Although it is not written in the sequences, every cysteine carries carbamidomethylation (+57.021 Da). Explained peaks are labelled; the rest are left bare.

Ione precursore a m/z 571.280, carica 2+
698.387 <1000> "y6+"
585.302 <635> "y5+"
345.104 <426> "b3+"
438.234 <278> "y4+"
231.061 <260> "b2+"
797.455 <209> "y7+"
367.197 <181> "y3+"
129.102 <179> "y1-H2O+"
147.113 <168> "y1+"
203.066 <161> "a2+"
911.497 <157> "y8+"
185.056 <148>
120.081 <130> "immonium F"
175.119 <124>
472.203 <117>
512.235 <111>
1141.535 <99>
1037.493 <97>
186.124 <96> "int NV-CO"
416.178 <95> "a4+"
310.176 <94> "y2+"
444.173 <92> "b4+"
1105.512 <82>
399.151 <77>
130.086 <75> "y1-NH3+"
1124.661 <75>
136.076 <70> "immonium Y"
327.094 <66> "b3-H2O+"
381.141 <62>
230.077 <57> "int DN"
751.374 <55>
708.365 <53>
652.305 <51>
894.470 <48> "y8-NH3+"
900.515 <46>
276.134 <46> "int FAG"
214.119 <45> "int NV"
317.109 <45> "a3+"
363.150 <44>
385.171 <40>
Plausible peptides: {"DDNVLFAGYK": 0.99}
Calculated mass: 1140.5451 Da; Cleavages seen: 8 of 9; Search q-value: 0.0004; Neutral mass: 1140.545 Da; Residues whose order the peaks leave open: none

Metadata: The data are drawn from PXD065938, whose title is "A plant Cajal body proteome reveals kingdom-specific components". Species sampled: Nicotiana benthamiana. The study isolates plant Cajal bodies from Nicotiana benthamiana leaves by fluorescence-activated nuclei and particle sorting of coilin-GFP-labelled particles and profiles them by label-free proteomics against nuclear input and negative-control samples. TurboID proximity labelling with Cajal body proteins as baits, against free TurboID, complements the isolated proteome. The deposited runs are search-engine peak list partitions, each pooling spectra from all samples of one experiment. Conditions of this sample: material: leaf nuclear fractions and isolated Cajal bodies; extract: fluorescence-activated sorted nuclei and particles, crosslink reversed; method: label-free, Orbitrap Exploris 480, top20 HCD; pooled peak list. The proteins underwent trypsin digestion. Where isotope peaks gave a fragment's charge, it was converted to its singly charged m/z.